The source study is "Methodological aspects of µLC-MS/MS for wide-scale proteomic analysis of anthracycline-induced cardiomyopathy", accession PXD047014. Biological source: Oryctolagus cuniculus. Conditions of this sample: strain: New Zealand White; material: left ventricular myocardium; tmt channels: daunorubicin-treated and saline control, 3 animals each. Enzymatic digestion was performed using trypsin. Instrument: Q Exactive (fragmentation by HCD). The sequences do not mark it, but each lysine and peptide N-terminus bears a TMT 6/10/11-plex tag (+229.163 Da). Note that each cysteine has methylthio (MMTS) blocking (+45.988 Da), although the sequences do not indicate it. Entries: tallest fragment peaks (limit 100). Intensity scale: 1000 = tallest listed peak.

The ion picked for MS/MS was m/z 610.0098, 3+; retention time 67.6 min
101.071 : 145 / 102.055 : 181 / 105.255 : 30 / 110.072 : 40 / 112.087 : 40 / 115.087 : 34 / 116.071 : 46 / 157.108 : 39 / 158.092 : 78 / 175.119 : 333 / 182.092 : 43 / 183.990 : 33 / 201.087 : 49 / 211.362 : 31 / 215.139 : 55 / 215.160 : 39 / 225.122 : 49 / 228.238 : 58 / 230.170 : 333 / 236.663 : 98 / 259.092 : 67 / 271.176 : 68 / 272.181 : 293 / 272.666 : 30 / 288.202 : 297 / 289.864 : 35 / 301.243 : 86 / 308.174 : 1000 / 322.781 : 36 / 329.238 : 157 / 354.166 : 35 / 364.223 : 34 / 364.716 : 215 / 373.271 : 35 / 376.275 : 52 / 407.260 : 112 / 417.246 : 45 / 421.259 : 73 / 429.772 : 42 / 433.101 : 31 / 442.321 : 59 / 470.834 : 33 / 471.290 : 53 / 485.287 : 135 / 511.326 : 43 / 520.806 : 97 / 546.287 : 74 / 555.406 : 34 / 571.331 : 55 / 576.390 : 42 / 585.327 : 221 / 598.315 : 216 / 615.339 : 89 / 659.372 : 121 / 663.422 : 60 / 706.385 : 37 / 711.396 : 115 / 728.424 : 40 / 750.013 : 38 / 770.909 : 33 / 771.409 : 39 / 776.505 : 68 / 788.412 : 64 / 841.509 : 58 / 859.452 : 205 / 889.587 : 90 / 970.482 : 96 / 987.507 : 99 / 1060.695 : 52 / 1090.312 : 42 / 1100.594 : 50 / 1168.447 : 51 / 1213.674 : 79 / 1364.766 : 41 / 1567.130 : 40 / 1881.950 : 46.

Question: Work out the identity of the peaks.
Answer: [(175.119, "y1 +R"), (288.202, "y2 +I"), (417.246, "y3 +E"), (546.287, "y4 +E"), (659.372, "y5 +L"), (788.412, "y6 +E"), (615.339, "b3 +EQQ"), (728.424, "b4 +L"), (520.806, "b6(2+) +RR"), (585.327, "b7(2+) +E"), (706.385, "b9(2+) +LE"), (770.909, "b10(2+) +E"), (157.108, "y1-H2O"), (158.092, "y1-NH3"), (271.176, "y2-NH3"), (598.315, "b3-NH3"), (711.396, "b4-NH3"), (101.071, "imm. Q"), (102.055, "imm. E"), (112.087, "imm. R-NH3"), (230.170, "tag ion"), (771.409, "b10(2+) iso1")]

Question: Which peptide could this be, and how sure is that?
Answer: EQQLRRELEEIR
Confidence: 0.90

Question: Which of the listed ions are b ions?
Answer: b3, b4, b6, b7, b9 and b10.

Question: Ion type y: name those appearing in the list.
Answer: y1, y2, y3, y4, y5 and y6.

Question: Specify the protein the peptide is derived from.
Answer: Trichohyalin (TCHH, P37709), residues 296 to 307 (shared; other genes: 1).